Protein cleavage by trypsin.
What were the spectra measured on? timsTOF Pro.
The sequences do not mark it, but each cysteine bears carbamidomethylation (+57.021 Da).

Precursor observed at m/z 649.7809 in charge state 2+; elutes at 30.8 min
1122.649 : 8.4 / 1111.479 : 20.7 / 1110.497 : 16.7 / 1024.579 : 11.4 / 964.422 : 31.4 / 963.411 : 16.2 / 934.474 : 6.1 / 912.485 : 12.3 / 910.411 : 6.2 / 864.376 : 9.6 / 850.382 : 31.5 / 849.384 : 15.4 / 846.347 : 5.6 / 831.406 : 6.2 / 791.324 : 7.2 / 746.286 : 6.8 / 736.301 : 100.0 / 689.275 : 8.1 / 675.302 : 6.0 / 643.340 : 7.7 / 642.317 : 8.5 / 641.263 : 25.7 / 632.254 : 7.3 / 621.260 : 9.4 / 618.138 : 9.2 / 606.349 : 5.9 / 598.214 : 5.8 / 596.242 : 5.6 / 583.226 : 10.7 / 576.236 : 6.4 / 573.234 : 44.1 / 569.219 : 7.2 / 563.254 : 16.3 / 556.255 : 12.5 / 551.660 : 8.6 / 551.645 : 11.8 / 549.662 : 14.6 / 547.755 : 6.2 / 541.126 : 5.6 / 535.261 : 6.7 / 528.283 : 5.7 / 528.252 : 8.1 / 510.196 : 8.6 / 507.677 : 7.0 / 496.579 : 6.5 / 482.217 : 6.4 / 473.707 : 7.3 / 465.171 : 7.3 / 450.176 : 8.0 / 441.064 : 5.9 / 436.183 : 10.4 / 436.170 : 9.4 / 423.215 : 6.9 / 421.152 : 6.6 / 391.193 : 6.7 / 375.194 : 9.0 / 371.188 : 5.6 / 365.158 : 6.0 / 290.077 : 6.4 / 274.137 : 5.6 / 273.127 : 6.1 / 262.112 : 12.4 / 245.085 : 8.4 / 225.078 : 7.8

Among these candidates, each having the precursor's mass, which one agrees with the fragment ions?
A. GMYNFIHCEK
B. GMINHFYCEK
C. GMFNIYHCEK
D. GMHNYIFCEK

Answer: C
Tally of matched b and y ions: 3 for A, 2 for B, 8 for C and 2 for D.

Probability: 0.99
Matched peaks: y5 = 736.301; y4 = 573.234; prec-NH3^2 = 641.263; y8 = 1110.497; b5 = 563.254; y6 = 849.384; y3 = 436.183; int NIYH = 528.252; b4 = 450.176; y7-NH3^2 = 473.707; int NIY = 391.193; a5 = 535.261; y7^2 = 482.217; b7-NH3 = 846.347